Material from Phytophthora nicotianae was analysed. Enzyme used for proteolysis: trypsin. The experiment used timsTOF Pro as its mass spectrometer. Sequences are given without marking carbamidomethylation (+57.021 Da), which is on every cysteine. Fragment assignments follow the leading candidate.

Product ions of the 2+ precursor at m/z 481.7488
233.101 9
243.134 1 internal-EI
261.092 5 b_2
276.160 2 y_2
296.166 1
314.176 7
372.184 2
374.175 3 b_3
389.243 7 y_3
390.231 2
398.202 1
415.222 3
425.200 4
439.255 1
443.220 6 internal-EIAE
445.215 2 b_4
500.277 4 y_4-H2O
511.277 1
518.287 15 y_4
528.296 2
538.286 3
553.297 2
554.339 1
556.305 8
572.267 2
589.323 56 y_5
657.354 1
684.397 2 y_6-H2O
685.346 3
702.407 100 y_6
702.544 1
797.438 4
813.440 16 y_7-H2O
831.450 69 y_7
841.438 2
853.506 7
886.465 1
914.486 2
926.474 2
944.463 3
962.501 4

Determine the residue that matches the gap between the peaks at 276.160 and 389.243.
A residue mass of 113.084, that of leucine or isoleucine (L/I), matches the observed gap of 113.083.

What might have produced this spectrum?
MEIAELEK
Estimated probability: 0.99

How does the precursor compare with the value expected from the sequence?
Compared with the calculated m/z (481.7468), the error amounts to +4.2 ppm.

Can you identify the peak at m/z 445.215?
The peak at m/z 445.215 belongs to b_4, i.e. the first 4 residues (MEIA), charge 1+.

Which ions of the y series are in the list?
y2, y3, y4, y5, y6 and y7.

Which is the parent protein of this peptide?
DUF1640 domain-containing protein (L914_06018, W2LGS9), residues 203 to 210; the same sequence is also encoded elsewhere (other genes: 2).